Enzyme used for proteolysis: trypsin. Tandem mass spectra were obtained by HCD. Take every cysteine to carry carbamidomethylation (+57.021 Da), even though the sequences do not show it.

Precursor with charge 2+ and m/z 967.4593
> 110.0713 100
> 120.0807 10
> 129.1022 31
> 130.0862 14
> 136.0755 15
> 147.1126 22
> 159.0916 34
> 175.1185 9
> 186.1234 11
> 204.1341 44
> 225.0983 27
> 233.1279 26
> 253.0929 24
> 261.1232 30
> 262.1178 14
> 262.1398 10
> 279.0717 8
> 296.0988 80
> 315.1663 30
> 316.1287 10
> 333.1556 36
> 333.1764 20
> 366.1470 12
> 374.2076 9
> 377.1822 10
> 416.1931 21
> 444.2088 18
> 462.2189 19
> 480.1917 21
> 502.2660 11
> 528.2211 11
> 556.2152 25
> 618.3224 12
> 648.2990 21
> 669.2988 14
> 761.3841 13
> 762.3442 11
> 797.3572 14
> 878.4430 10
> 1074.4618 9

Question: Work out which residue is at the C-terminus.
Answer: Lysine, symbol K.

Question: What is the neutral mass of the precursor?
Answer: 1932.904 Da, where the mass equals 2 times (m/z − 1.00728).

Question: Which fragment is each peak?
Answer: y1 +K 147.1126; y2 +G 204.1341; y3 +E 333.1764; y4 +E 462.2189; y5 +W 648.2990; y6 +L 761.3841; b2 +(+43.01)-DH 296.0988; b4 +PY 556.2152; b5 +I 669.2988; b6 +Q 797.3572; b8 +YN 1074.4618; y1-H2O 129.1022; y1-NH3 130.0862; y2-H2O 186.1234; y3-H2O 315.1663; y4-H2O 444.2088; a4 528.2211; internal PY-CO 233.1279; internal PY 261.1232; internal WE 316.1287; internal PYI 374.2076; internal YNV 377.1822; internal PYIQ 502.2660; immonium H 110.0713; immonium Y 136.0755; immonium W 159.0916

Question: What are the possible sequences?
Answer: (+43.01)-DHPYIQYNVLWEEGK [0.99]

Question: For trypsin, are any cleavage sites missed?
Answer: Missed cleavages: none.

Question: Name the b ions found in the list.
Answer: b2, b4, b5, b6 and b8.

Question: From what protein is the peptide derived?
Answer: Symplekin (SYMPK, Q92797), residues 219 to 233.

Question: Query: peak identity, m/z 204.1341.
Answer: The peak at m/z 204.1341 is assigned to y2, which represents the last 2 residues (GK), charge 1+.